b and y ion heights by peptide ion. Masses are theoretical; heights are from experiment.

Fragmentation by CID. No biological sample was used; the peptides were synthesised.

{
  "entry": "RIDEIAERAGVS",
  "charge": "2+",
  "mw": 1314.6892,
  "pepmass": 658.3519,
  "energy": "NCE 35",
  "data": [[270.19, 6, "b2"], [385.22, 73, "b3"], [414.22, 2, "b7^2"], [489.28, 30, "y5"], [492.27, 24, "b8^2"], [514.26, 31, "b4"], [527.79, 8, "b9^2"], [556.30, 26, "b10^2"], [580.30, 1, "y11^2"], [605.83, 58, "b11^2"], [618.32, 8, "y6"], [627.35, 30, "b5"], [689.36, 9, "y7"], [698.38, 15, "b6"], [802.44, 46, "y8"], [827.43, 36, "b7"], [931.48, 100, "y9"], [1046.51, 13, "y10"], [1054.56, 2, "b9"], [1111.59, 1, "b10"], [1159.60, 12, "y11"]]
}

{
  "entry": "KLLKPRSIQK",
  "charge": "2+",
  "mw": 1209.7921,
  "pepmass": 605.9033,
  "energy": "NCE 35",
  "data": [[242.19, 4, "b2"], [275.17, 1, "y2"], [355.27, 8, "b3"], [428.77, 3, "y7^2"], [468.82, 1, "b8^2"], [475.29, 1, "y4"], [483.37, 12, "b4"], [485.31, 11, "y8^2"], [532.85, 26, "b9^2"], [541.86, 100, "y9^2"], [728.44, 47, "y6"], [736.52, 2, "b6"], [823.55, 2, "b7"], [856.54, 14, "y7"], [936.64, 5, "b8"], [969.62, 16, "y8"], [1064.69, 4, "b9"], [1082.70, 5, "y9"]]
}

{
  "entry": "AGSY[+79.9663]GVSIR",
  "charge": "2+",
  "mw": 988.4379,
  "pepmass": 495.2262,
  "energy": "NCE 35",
  "data": [[175.12, 9, "y1"], [216.10, 5, "b3"], [288.20, 8, "y2"], [375.24, 70, "y3"], [387.68, 2, "y6^2"], [431.20, 100, "y7^2"], [459.71, 58, "y8^2"], [474.30, 10, "y4"], [516.15, 2, "b5"], [531.32, 41, "y5"], [615.22, 6, "b6"], [702.25, 2, "b7"], [774.35, 18, "y6"], [815.33, 3, "b8"], [861.39, 10, "y7"], [918.41, 2, "y8"]]
}